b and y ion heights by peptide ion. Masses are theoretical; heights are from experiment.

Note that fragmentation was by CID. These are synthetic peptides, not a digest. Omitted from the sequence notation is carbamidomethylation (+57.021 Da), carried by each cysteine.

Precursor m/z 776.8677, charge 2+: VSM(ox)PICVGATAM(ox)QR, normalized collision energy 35
m/z=303.178 | rel=30 | ion=y2,
m/z=334.143 | rel=60 | ion=b3,
m/z=431.196 | rel=10 | ion=b4,
m/z=450.213 | rel=100 | ion=y3,
m/z=521.250 | rel=140 | ion=y4,
m/z=544.280 | rel=130 | ion=b5,
m/z=610.300 | rel=470 | ion=y11²⁺,
m/z=622.298 | rel=250 | ion=y5,
m/z=683.817 | rel=639 | ion=y12²⁺,
m/z=693.335 | rel=130 | ion=y6,
m/z=704.311 | rel=90 | ion=b6,
m/z=727.333 | rel=70 | ion=y13²⁺,
m/z=750.356 | rel=839 | ion=y7,
m/z=803.379 | rel=200 | ion=b7,
m/z=849.425 | rel=290 | ion=y8,
m/z=860.400 | rel=50 | ion=b8,
m/z=931.438 | rel=110 | ion=b9,
m/z=1009.455 | rel=629 | ion=y9,
m/z=1032.485 | rel=40 | ion=b10,
m/z=1103.522 | rel=40 | ion=b11,
m/z=1122.539 | rel=30 | ion=y10,
m/z=1219.592 | rel=999 | ion=y11,
m/z=1250.558 | rel=30 | ion=b12,
m/z=1378.616 | rel=30 | ion=b13

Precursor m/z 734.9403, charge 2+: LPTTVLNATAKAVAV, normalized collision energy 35
m/z=288.192 | rel=20 | ion=y3,
m/z=312.192 | rel=40 | ion=b3,
m/z=359.229 | rel=40 | ion=y4,
m/z=365.727 | rel=30 | ion=y8²⁺,
m/z=413.239 | rel=50 | ion=b4,
m/z=422.748 | rel=20 | ion=y9²⁺,
m/z=487.324 | rel=140 | ion=y5,
m/z=512.308 | rel=260 | ion=b5,
m/z=555.830 | rel=30 | ion=b11²⁺,
m/z=558.361 | rel=60 | ion=y6,
m/z=579.348 | rel=50 | ion=y12²⁺,
m/z=591.348 | rel=999 | ion=b12²⁺,
m/z=625.392 | rel=340 | ion=b6,
m/z=629.872 | rel=120 | ion=y13²⁺,
m/z=640.882 | rel=999 | ion=b13²⁺,
m/z=659.409 | rel=180 | ion=y7,
m/z=676.401 | rel=969 | ion=b14²⁺,
m/z=678.398 | rel=220 | ion=y14²⁺,
m/z=739.435 | rel=70 | ion=b7,
m/z=810.472 | rel=200 | ion=b8,
m/z=844.489 | rel=170 | ion=y9,
m/z=911.520 | rel=250 | ion=b9,
m/z=957.573 | rel=250 | ion=y10,
m/z=982.557 | rel=200 | ion=b10,
m/z=1056.641 | rel=30 | ion=y11,
m/z=1110.652 | rel=90 | ion=b11,
m/z=1157.689 | rel=10 | ion=y12,
m/z=1181.689 | rel=230 | ion=b12,
m/z=1258.737 | rel=40 | ion=y13,
m/z=1280.757 | rel=310 | ion=b13,
m/z=1351.794 | rel=20 | ion=b14

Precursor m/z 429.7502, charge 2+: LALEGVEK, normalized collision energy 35
m/z=185.128 | rel=300 | ion=b2,
m/z=276.155 | rel=20 | ion=y2,
m/z=298.213 | rel=50 | ion=b3,
m/z=337.690 | rel=70 | ion=y6²⁺,
m/z=561.288 | rel=180 | ion=y5,
m/z=583.345 | rel=10 | ion=b6,
m/z=674.372 | rel=999 | ion=y6,
m/z=712.388 | rel=20 | ion=b7,
m/z=745.409 | rel=160 | ion=y7

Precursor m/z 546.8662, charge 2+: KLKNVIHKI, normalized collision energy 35
m/z=242.186 | rel=30 | ion=b2,
m/z=260.197 | rel=90 | ion=y2,
m/z=370.281 | rel=40 | ion=b3,
m/z=397.256 | rel=80 | ion=y3,
m/z=417.271 | rel=110 | ion=b7²⁺,
m/z=426.277 | rel=30 | ion=y7²⁺,
m/z=481.319 | rel=999 | ion=b8²⁺,
m/z=482.819 | rel=80 | ion=y8²⁺,
m/z=484.324 | rel=10 | ion=b4,
m/z=510.340 | rel=50 | ion=y4,
m/z=583.393 | rel=20 | ion=b5,
m/z=609.408 | rel=30 | ion=y5,
m/z=696.477 | rel=110 | ion=b6,
m/z=723.451 | rel=70 | ion=y6,
m/z=833.536 | rel=250 | ion=b7,
m/z=851.546 | rel=100 | ion=y7,
m/z=964.630 | rel=60 | ion=y8

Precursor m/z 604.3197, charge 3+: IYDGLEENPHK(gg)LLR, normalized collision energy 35
m/z=277.155 | rel=50 | ion=b2,
m/z=390.746 | rel=10 | ion=y5²⁺,
m/z=392.182 | rel=20 | ion=b3,
m/z=439.272 | rel=20 | ion=y6²⁺,
m/z=449.203 | rel=10 | ion=b4,
m/z=496.293 | rel=10 | ion=y7²⁺,
m/z=560.815 | rel=30 | ion=y8²⁺,
m/z=562.287 | rel=20 | ion=b5,
m/z=625.336 | rel=110 | ion=y9²⁺,
m/z=681.878 | rel=20 | ion=y10²⁺,
m/z=710.389 | rel=130 | ion=y11²⁺,
m/z=767.902 | rel=999 | ion=y12²⁺,
m/z=849.434 | rel=110 | ion=y13²⁺,
m/z=877.537 | rel=10 | ion=y6

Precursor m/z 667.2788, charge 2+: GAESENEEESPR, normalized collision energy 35
m/z=258.108 | rel=60 | ion=b3,
m/z=272.172 | rel=470 | ion=y2,
m/z=345.140 | rel=50 | ion=b4,
m/z=359.204 | rel=999 | ion=y3,
m/z=373.669 | rel=20 | ion=y6²⁺,
m/z=474.183 | rel=150 | ion=b5,
m/z=488.246 | rel=400 | ion=y4,
m/z=538.728 | rel=70 | ion=y9²⁺,
m/z=588.226 | rel=70 | ion=b6,
m/z=603.249 | rel=360 | ion=y10²⁺,
m/z=617.289 | rel=589 | ion=y5,
m/z=638.768 | rel=20 | ion=y11²⁺,
m/z=717.269 | rel=140 | ion=b7,
m/z=746.332 | rel=310 | ion=y6,
m/z=846.311 | rel=130 | ion=b8,
m/z=860.374 | rel=799 | ion=y7,
m/z=975.354 | rel=539 | ion=b9,
m/z=989.417 | rel=240 | ion=y8,
m/z=1062.386 | rel=320 | ion=b10,
m/z=1076.449 | rel=539 | ion=y9,
m/z=1159.439 | rel=20 | ion=b11,
m/z=1205.492 | rel=20 | ion=y10

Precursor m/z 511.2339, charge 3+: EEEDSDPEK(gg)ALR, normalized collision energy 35
m/z=175.119 | rel=20 | ion=y1,
m/z=288.203 | rel=100 | ion=y2,
m/z=301.193 | rel=200 | ion=y4²⁺,
m/z=359.240 | rel=270 | ion=y3,
m/z=365.714 | rel=30 | ion=y5²⁺,
m/z=388.135 | rel=20 | ion=b3,
m/z=414.240 | rel=999 | ion=y6²⁺,
m/z=471.754 | rel=360 | ion=y7²⁺,
m/z=503.162 | rel=40 | ion=b4,
m/z=515.270 | rel=70 | ion=y8²⁺,
m/z=572.783 | rel=450 | ion=y9²⁺,
m/z=587.231 | rel=10 | ion=b9²⁺,
m/z=601.378 | rel=50 | ion=y4,
m/z=637.305 | rel=330 | ion=y10²⁺,
m/z=701.826 | rel=30 | ion=y11²⁺,
m/z=705.221 | rel=70 | ion=b6,
m/z=730.421 | rel=20 | ion=y5,
m/z=802.274 | rel=80 | ion=b7,
m/z=827.473 | rel=20 | ion=y6,
m/z=931.316 | rel=10 | ion=b8

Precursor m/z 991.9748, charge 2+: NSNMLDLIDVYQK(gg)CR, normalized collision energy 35
m/z=316.125 | rel=30 | ion=b3,
m/z=335.150 | rel=60 | ion=y2,
m/z=447.166 | rel=60 | ion=b4,
m/z=560.250 | rel=50 | ion=b5,
m/z=577.287 | rel=180 | ion=y3,
m/z=675.277 | rel=90 | ion=b6,
m/z=705.346 | rel=330 | ion=y4,
m/z=712.354 | rel=10 | ion=y10²⁺,
m/z=768.896 | rel=30 | ion=y11²⁺,
m/z=788.361 | rel=110 | ion=b7,
m/z=834.416 | rel=50 | ion=y12²⁺,
m/z=868.409 | rel=749 | ion=y5,
m/z=891.437 | rel=90 | ion=y13²⁺,
m/z=901.445 | rel=140 | ion=b8,
m/z=934.953 | rel=260 | ion=y14²⁺,
m/z=967.478 | rel=320 | ion=y6,
m/z=1016.472 | rel=60 | ion=b9,
m/z=1082.505 | rel=999 | ion=y7,
m/z=1115.540 | rel=120 | ion=b10,
m/z=1195.589 | rel=420 | ion=y8,
m/z=1278.604 | rel=70 | ion=b11,
m/z=1308.673 | rel=230 | ion=y9,
m/z=1406.662 | rel=50 | ion=b12,
m/z=1423.700 | rel=290 | ion=y10,
m/z=1536.784 | rel=120 | ion=y11,
m/z=1648.800 | rel=60 | ion=b13,
m/z=1667.824 | rel=30 | ion=y12,
m/z=1808.831 | rel=30 | ion=b14

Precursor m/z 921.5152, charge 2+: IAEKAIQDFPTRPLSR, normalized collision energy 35
m/z=314.171 | rel=20 | ion=b3,
m/z=442.266 | rel=40 | ion=b4,
m/z=472.288 | rel=110 | ion=y4,
m/z=487.283 | rel=40 | ion=y8²⁺,
m/z=513.303 | rel=70 | ion=b5,
m/z=557.301 | rel=20 | ion=b10²⁺,
m/z=608.825 | rel=30 | ion=y10²⁺,
m/z=626.387 | rel=110 | ion=b6,
m/z=628.389 | rel=30 | ion=y5,
m/z=665.367 | rel=20 | ion=y11²⁺,
m/z=685.875 | rel=50 | ion=b12²⁺,
m/z=700.886 | rel=60 | ion=y12²⁺,
m/z=729.437 | rel=40 | ion=y6,
m/z=734.401 | rel=20 | ion=b13²⁺,
m/z=754.446 | rel=40 | ion=b7,
m/z=764.933 | rel=280 | ion=y13²⁺,
m/z=790.943 | rel=30 | ion=b14²⁺,
m/z=826.489 | rel=70 | ion=y7,
m/z=829.455 | rel=50 | ion=y14²⁺,
m/z=834.459 | rel=40 | ion=b15²⁺,
m/z=864.973 | rel=20 | ion=y15²⁺,
m/z=869.473 | rel=649 | ion=b8,
m/z=973.558 | rel=999 | ion=y8,
m/z=1016.541 | rel=50 | ion=b9,
m/z=1088.585 | rel=40 | ion=y9,
m/z=1214.642 | rel=10 | ion=b11,
m/z=1216.643 | rel=20 | ion=y10,
m/z=1329.727 | rel=20 | ion=y11,
m/z=1370.743 | rel=100 | ion=b12,
m/z=1400.765 | rel=10 | ion=y12,
m/z=1667.911 | rel=50 | ion=b15

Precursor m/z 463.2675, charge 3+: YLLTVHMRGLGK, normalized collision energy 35
m/z=277.155 | rel=110 | ion=b2,
m/z=390.239 | rel=10 | ion=b3,
m/z=399.724 | rel=20 | ion=y7²⁺,
m/z=449.258 | rel=40 | ion=y8²⁺,
m/z=499.782 | rel=100 | ion=y9²⁺,
m/z=556.324 | rel=999 | ion=y10²⁺,
m/z=612.866 | rel=110 | ion=y11²⁺

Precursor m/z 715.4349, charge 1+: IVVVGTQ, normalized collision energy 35
m/z=213.160 | rel=110 | ion=b2,
m/z=248.124 | rel=60 | ion=y2,
m/z=305.146 | rel=130 | ion=y3,
m/z=312.228 | rel=430 | ion=b3,
m/z=404.214 | rel=999 | ion=y4,
m/z=411.297 | rel=599 | ion=b4,
m/z=468.318 | rel=320 | ion=b5,
m/z=503.282 | rel=649 | ion=y5,
m/z=569.366 | rel=969 | ion=b6,
m/z=602.351 | rel=20 | ion=y6